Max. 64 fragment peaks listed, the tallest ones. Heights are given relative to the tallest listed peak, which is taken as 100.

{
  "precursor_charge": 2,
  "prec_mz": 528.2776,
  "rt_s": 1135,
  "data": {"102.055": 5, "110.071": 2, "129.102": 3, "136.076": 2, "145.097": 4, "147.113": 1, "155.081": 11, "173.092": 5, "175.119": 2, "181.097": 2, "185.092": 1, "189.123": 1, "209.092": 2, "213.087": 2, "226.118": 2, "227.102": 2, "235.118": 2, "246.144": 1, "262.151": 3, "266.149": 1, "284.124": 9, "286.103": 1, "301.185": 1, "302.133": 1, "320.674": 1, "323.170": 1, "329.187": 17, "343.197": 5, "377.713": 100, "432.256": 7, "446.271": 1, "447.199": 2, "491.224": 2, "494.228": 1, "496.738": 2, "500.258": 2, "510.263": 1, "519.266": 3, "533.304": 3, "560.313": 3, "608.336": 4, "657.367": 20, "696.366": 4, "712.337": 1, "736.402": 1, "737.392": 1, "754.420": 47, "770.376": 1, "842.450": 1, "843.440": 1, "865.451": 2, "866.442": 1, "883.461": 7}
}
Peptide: ATEPPQGLSR
Certainty: 0.99
Lower-ranked matches: none
Formula: C44H74N14O16; Calculated mass: 1054.5407 Da; Matched intensity: 82%; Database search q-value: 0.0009; Observed mass: 1054.541 Da; Order not fixed by the main ion series: A1-T2, G7-L8
Peak labels: 102.06 [imm(E)] | 145.10 [a2+] | 155.08 [b2-H2O+] | 173.09 [b2+] | 175.12 [y1+] | 209.09 [internal EP-H2O] | 226.12 [internal PQ] | 227.10 [internal EP] | 262.15 [y2+] | 284.12 [b3-H2O+] | 302.13 [b3+] | 320.67 [y6-NH3++] | 323.17 [internal PPQ] | 329.19 [y6++] | 377.71 [y7++] | 432.26 [y4+] | 560.31 [y5+] | 657.37 [y6+] | 736.40 [y7-H2O+] | 737.39 [y7-NH3+] | 754.42 [y7+] | 865.45 [y8-H2O+] | 866.44 [y8-NH3+] | 883.46 [y8+]

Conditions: Sample details: run type: standard; material: synthetic tryptic peptide pool. Instrument: Orbitrap Fusion ETD; fragmentation: HCD. Material: synthetic peptides.